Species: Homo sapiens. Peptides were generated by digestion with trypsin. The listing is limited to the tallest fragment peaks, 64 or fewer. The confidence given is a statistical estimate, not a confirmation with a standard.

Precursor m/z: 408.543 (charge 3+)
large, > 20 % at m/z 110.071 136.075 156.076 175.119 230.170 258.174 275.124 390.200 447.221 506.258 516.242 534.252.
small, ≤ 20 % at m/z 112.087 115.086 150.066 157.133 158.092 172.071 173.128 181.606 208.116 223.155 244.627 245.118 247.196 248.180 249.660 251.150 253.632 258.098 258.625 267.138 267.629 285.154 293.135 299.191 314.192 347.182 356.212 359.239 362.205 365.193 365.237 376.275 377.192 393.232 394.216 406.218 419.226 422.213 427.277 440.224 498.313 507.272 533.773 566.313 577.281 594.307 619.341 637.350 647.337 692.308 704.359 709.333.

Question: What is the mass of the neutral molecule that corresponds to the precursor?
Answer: That works out to 1222.607 Da: (m/z − 1.00728) × 3.

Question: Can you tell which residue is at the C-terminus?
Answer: Histidine, symbol H.

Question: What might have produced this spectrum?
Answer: (tmt)-C(cam)GSLGNIHH
Conf.: near certain

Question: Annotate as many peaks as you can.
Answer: 156.08 [y1] | 293.14 [y2] | 406.22 [y3] | 577.28 [y5] | 390.20 [b1] | 447.22 [b2] | 534.25 [b3] | 647.34 [b4] | 704.36 [b5] | 275.12 [y2-H2O] | 516.24 [b3-H2O] | 362.21 [a1] | 419.23 [a2] | 506.26 [a3] | 619.34 [a4] | 172.07 [internal-GN] | 223.16 [internal-IH-CO] | 251.15 [internal-IH] | 285.15 [internal-LGN] | 365.19 [internal-NIH] | 422.21 [internal-GNIH] | 110.07 [imm(H)] | 230.17 [tag ion]

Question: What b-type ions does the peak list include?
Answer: b1, b2, b3, b4 and b5.